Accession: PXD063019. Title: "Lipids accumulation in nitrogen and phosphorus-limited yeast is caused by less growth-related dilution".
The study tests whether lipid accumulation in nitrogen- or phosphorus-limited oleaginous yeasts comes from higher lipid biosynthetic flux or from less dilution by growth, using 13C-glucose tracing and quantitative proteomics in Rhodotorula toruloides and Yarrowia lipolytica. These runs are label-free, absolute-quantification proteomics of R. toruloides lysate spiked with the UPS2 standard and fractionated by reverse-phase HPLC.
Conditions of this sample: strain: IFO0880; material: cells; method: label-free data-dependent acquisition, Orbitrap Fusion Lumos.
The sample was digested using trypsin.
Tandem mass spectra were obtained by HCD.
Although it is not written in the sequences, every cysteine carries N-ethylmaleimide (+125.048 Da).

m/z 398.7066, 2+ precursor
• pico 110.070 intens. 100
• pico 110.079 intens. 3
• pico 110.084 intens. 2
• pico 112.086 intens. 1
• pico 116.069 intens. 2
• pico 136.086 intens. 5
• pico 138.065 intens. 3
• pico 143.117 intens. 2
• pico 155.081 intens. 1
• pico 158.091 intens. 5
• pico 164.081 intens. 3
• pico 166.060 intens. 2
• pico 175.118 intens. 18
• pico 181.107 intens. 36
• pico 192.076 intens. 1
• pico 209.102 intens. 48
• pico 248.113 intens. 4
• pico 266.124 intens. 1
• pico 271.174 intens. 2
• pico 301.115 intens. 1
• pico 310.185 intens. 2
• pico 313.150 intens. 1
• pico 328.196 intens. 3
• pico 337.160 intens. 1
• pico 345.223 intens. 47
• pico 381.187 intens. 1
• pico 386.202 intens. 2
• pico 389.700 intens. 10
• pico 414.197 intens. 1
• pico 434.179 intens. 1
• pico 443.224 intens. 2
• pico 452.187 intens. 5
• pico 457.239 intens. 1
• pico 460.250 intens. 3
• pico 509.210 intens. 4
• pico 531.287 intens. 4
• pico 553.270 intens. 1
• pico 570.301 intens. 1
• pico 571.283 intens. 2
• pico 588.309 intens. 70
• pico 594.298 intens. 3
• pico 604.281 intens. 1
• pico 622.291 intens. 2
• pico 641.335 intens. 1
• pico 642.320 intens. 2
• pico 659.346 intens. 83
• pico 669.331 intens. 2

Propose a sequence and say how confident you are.
HAGADGLR [very high, 99%]

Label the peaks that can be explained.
[(110.07, "immonium H"), (112.09, "immonium R-NH3"), (158.09, "y1-NH3"), (175.12, "y1"), (181.11, "a2"), (209.10, "b2"), (248.11, "b3-H2O"), (266.12, "b3"), (271.17, "y2-NH3"), (301.12, "internal GADG"), (328.20, "y3-NH3"), (337.16, "b4"), (345.22, "y3"), (389.70, "p-H2O 2+"), (434.18, "b5-H2O"), (443.22, "y4-NH3"), (452.19, "b5"), (460.25, "y4"), (509.21, "b6"), (531.29, "y5"), (570.30, "y6-H2O"), (571.28, "y6-NH3"), (588.31, "y6"), (594.30, "a7"), (604.28, "b7-H2O"), (622.29, "b7"), (641.34, "y7-H2O"), (642.32, "y7-NH3"), (659.35, "y7")]

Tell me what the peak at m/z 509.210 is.
The annotation at m/z 509.210 is b6, which stands for the first 6 residues (HAGADG), charge 1+.

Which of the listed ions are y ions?
y1, y3, y4, y5, y6 and y7.

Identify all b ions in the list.
b2, b3, b4, b5, b6 and b7.